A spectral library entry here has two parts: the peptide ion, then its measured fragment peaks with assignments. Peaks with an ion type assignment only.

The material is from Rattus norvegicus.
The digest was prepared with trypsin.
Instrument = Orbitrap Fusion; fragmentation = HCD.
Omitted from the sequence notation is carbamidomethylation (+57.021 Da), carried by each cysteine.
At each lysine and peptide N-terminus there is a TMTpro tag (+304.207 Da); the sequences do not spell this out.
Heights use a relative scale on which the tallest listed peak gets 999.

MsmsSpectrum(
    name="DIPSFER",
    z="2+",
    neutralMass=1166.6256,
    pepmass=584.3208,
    mz_values=np.array([120.081, 157.108, 158.093, 167.082, 175.119, 185.092, 249.124, 277.118, 287.135, 304.162, 305.215, 314.150, 332.161, 364.151, 420.242, 434.204, 451.230, 461.203, 505.331, 533.326, 538.263, 575.315, 618.289, 635.315, 689.416, 699.400, 717.411, 730.389, 731.373, 748.399, 836.485, 864.479, 993.524]),
    intensity_values=np.array([144, 21, 56, 31, 503, 37, 26, 47, 52, 40, 34, 50, 42, 18, 389, 61, 34, 86, 46, 253, 30, 24, 190, 200, 22, 72, 107, 43, 49, 999, 26, 30, 18]),
    label=["imm F", "y1-H2O+", "y1-NH3+", "int(PS-H2O)", "y1+", "int(PS)", "int(FE-CO)", "int(FE)", "y2-NH3+", "y2+", "intact tag", "int(PSF-H2O)", "int(PSF)", "int(SFE)", "b1+", "y3-NH3+", "y3+", "int(PSFE)", "a2+", "b2+", "y4+", "p-H2O++", "y5-NH3+", "y5+", "a4+", "b4-H2O+", "b4+", "y6-H2O+", "y6-NH3+", "y6+", "a5+", "b5+", "b6+"]
)
Confidence in the match: 0.99

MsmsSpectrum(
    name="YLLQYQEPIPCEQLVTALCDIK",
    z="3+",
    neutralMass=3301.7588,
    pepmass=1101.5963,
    mz_values=np.array([136.076, 227.103, 230.096, 240.098, 242.150, 258.091, 258.108, 276.065, 290.081, 292.129, 305.215, 340.187, 387.134, 389.149, 418.139, 421.172, 440.283, 451.320, 468.278, 515.192, 564.404, 581.362, 628.276, 679.431, 694.446, 727.344, 794.510, 822.505, 839.462, 952.546, 957.572, 985.568, 1023.583, 1085.630, 1113.626, 1124.630, 1214.673, 1223.699, 1242.669, 1336.782, 1339.722, 1424.811, 1452.805]),
    intensity_values=np.array([126, 66, 157, 56, 80, 497, 133, 59, 77, 132, 135, 71, 552, 72, 144, 63, 90, 999, 384, 798, 585, 520, 511, 308, 596, 186, 59, 870, 536, 458, 92, 364, 306, 70, 355, 427, 66, 150, 609, 56, 137, 84, 389]),
    label=["imm Y", "int(EP)", "int(PC-CO)", "int(QE-H2O)", "int(LQ)", "int(PC)", "int(QE)", "int(CD)", "int(CE)", "int(QY)", "intact tag", "int(EPI)", "int(PCE)", "int(LCD)", "int(CEQ)", "int(YQE)", "a1+", "y1+", "b1+", "int(PCEQ)", "y2+", "b2+", "int(PCEQL)", "y3+", "b3+", "int(PCEQLV)", "a4+", "b4+", "y4+", "y5+", "a5+", "b5+", "y6+", "a6+", "b6+", "y7+", "a7+", "y8+", "b7+", "y9+", "b8+", "a9+", "b9+"]
)
Confidence in the match: 0.99